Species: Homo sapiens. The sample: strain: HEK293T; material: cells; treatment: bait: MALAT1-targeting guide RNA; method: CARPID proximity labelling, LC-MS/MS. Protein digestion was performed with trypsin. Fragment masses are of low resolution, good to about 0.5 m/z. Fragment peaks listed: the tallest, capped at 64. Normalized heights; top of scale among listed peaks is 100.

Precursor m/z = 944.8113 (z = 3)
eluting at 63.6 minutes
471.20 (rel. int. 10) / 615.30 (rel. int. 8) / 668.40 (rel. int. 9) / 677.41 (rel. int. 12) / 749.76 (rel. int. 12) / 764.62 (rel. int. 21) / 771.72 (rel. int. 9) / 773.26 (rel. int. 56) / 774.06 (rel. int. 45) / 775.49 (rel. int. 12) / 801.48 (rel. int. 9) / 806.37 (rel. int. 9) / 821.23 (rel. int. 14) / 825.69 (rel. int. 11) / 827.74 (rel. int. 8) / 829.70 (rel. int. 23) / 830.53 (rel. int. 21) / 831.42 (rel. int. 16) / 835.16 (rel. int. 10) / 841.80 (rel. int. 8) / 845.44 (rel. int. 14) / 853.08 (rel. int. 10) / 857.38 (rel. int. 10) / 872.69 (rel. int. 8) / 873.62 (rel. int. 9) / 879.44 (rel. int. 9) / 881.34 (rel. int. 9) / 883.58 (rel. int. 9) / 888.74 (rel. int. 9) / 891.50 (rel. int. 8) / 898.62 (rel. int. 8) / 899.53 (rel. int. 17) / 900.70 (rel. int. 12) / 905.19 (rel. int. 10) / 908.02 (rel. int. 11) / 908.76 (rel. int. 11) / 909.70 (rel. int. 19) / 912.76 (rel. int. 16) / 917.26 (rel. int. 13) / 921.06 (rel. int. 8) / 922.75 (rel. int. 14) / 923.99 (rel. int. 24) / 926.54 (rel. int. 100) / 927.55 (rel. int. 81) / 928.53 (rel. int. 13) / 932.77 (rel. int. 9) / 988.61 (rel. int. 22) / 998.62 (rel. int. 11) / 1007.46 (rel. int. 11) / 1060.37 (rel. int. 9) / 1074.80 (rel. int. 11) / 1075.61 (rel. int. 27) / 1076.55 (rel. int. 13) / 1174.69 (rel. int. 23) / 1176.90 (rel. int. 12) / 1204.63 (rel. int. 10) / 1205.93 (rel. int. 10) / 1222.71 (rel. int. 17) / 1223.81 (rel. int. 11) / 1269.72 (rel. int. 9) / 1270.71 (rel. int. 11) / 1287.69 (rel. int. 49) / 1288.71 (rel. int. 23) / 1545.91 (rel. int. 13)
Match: EFGAGPLFNQILPLLM[Oxidation]SPTLEDQ[Deamidated]ER
Match probability: 85%
Mass error: +2.4 ppm | Explained intensity: 33% | Bonds covered: 8 of 24 | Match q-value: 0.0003 | Protein match: Splicing factor 3B subunit 1 (SF3B1, O75533) | Protein's organism: Homo sapiens | Precursor neutral mass: 2831.412 Da | Residues whose order the peaks leave open: E1-I11, P13-L14, T19-L20, E21-R25
Identified fragments: y11^2 at 668.40, y5 at 677.41, b14^2 at 749.76, y13-H2O^2 at 764.62, y13^2 at 773.26, b8-H2O at 801.48, b15^2 at 806.37, y7 at 891.50, y8 at 988.61, y9 at 1075.61, y9 isotope at 1076.55, b11 at 1174.69, y10-H2O at 1204.63, y21-H2O^2 at 1205.93, y10 at 1222.71, y10 isotope at 1223.81, b12 at 1287.69, b12 isotope at 1288.71, y13 at 1545.91